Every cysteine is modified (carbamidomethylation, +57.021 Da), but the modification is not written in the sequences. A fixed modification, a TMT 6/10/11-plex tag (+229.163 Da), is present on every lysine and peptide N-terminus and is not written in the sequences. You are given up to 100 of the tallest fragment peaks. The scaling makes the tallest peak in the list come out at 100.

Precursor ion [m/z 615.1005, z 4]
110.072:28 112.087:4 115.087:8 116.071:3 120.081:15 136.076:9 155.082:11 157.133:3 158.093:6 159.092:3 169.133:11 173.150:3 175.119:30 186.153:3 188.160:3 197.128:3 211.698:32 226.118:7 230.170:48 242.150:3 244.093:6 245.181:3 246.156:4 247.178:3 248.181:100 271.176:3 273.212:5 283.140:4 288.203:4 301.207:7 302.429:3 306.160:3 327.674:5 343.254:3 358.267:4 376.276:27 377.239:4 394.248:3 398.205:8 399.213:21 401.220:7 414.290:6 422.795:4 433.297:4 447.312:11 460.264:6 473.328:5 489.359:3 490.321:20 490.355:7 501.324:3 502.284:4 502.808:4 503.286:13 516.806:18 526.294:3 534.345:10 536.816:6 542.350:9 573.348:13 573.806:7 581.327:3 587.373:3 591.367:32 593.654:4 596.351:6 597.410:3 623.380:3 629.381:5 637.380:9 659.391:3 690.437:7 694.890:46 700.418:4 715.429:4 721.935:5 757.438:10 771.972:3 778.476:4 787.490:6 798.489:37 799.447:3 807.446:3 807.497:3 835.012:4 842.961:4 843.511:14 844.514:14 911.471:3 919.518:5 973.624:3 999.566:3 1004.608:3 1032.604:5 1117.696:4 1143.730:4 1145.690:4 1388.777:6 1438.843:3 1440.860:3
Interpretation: SRVFEALIQDPQGPVGSAK
Confidence: 99%
Molecular formula: C104[13C]8H183N27[15N]2O32
Error: -2.6 ppm
Matched intensity: 34%
Bonds covered: 12 of 18
Observed mass: 2456.373 Da
Residues whose order the peaks leave open: S1-A6, P11-Q12
Fragment annotation: 376.276 y_1, 447.312 y_2, 534.345 y_3, 591.367 y_4, 690.437 y_5, 787.490 y_6, 394.248 y_6(2+), 844.514 y_7, 919.518 b_6, 460.264 b_6(2+), 1032.604 b_7, 516.806 b_7(2+), 1145.690 b_8, 573.348 b_8(2+), 637.380 b_9(2+), 1388.777 b_10, 694.890 b_10(2+), 807.446 b_12(2+), 358.267 y_1-H2O, 1004.608 a_7, 1117.696 a_8, 283.140 int. PQG, 112.087 immonium R-NH3, 120.081 immonium F, 230.170 intact tag

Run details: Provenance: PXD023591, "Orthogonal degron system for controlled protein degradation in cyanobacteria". The sample material stems from Synechococcus elongatus PCC 7942 = FACHB-805. Experimental condition: strain: PCC 7942; method: TMT labelling, nanoLC-MS/MS Q Exactive HF-X, HCD DDA; mixed conditions: uninduced, 2 h induced, 4 h induced degron system (3 replicates each). Proteins were subjected to digestion with trypsin.